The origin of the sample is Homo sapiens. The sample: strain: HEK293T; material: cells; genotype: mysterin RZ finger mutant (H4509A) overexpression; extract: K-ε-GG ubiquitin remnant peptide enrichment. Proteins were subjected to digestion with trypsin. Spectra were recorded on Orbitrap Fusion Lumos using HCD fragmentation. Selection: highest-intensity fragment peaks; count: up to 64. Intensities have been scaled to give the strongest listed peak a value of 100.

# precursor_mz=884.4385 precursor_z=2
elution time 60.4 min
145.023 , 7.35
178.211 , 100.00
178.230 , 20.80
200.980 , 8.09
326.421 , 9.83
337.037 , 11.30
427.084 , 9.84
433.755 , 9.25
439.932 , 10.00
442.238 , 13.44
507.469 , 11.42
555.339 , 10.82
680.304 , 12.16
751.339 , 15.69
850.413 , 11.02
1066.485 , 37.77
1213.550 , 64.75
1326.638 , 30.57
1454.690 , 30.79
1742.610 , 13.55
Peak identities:
| m/z | ion |
|---|---|
| 680.304 | y6 |
| 751.339 | y7 +A |
| 850.413 | y8 +V |
| 1066.485 | y10 +TD |
| 1213.550 | y11 +F |
| 1326.638 | y12 +L |
| 1454.690 | y13 +Q |
| 442.238 | b3 +AK[GG]Q |
Sequences that fit:
  AK[GG]QLFTDVATGEMSR: almost certain
Calculated mass: 1766.8621 Da | Precursor error: +0.2 ppm | Explained intensity: 49% | Residues whose order the peaks leave open: A1-K2, T6-D7, T10-R15